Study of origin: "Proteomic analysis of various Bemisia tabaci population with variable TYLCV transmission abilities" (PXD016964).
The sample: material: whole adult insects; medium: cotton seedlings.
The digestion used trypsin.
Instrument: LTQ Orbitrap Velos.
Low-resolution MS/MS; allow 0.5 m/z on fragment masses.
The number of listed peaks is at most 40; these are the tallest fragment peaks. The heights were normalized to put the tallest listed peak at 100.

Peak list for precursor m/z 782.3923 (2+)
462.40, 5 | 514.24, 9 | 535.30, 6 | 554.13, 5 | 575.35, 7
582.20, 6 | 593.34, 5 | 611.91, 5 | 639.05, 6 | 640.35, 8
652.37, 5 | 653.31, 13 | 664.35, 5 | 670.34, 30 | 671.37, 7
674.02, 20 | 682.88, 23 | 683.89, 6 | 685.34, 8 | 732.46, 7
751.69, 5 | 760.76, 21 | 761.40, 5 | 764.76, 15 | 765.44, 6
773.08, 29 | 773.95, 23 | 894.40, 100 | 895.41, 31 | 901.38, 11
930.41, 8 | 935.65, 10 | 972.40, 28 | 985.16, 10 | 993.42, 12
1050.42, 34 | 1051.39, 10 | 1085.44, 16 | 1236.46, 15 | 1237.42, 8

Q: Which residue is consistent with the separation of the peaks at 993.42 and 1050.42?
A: Difference 57.00, in line with glycine (G) (residue mass 57.02).

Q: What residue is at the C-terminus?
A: Lysine, i.e. K.

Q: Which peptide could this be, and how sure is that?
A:
* AQQWGVPYVETSAK [very strong, 99%]

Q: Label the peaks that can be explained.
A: 535.30 [y5], 894.40 [y8 +PYV], 993.42 [y9 +V], 1050.42 [y10 +G], 1236.46 [y11 +W], 682.88 [y12++ +Q], 514.24 [b4], 670.34 [b6 +GV], 930.41 [b8 +PY], 674.02 [y12-H2O++], 554.13 [b5-NH3], 652.37 [b6-H2O], 653.31 [b6-NH3], 671.37 [b6 M+1], 895.41 [y8 M+1], 1051.39 [y10 M+1], 1237.42 [y11 M+1]

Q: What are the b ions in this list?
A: b4, b6 and b8.

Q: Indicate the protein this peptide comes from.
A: small monomeric GTPase (BEMITA_LOCUS8483, A0A9P0ADX3), residues 143 to 156.